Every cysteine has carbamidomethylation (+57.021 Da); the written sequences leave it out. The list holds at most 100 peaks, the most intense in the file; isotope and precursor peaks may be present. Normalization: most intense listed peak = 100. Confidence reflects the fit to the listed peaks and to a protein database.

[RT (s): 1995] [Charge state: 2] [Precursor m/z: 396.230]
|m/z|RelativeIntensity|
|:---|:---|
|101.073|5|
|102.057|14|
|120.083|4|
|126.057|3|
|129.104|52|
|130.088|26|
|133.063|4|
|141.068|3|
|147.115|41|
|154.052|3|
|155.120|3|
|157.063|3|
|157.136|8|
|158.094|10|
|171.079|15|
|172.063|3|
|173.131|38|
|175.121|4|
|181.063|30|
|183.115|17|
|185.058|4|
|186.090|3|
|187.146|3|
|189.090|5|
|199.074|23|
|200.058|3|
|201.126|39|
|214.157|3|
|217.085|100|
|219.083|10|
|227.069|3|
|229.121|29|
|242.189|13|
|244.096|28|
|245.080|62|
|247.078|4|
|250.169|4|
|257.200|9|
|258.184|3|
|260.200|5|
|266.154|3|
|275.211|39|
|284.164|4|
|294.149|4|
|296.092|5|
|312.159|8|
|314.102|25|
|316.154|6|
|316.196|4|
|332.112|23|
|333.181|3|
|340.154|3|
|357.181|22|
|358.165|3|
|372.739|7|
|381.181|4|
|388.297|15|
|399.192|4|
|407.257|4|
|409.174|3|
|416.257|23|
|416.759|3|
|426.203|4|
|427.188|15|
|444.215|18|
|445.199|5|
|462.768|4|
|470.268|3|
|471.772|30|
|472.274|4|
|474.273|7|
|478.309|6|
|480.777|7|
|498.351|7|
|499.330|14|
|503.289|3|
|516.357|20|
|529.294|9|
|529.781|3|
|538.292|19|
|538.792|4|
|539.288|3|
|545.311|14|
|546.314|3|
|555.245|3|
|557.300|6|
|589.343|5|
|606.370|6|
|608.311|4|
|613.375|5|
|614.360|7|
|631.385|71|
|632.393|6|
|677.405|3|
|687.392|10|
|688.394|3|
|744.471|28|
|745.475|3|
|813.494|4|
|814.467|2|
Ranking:
1. NAQAFIK (0.90)
PTMs: none | Calculated monoisotopic mass: 790.4337 Da | Share of listed intensity explained: 15% | Bonds covered: 5 of 6 | Protein's organism: Carnobacterium divergens | Neutral mass: 790.445 Da | Residues the ladder does not order: A4-F5
Peak labels: 101.073 Q immonium; 120.083 F immonium; 129.104 y1-H2O+; 130.088 y1-NH3+; 147.115 y1+; 158.094 a2+; 186.090 b2+; 242.189 y2-H2O+; 260.200 y2+; 478.309 y4+; 589.343 y5-NH3+; 606.370 y5+; 677.405 y6+
Looks chimeric with: IDESIDQIKK (3+, m/z 396.89): 229.121 b2+; 275.211 y2+; 358.165 b3+; 388.297 y3+; 445.199 b4+; 516.357 y4+; 631.385 y5+; 744.471 y6+

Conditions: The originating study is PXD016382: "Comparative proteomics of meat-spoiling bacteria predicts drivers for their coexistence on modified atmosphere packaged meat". Protease used: trypsin. Tandem mass spectra were obtained on Q Exactive HF-X by means of HCD fragmentation.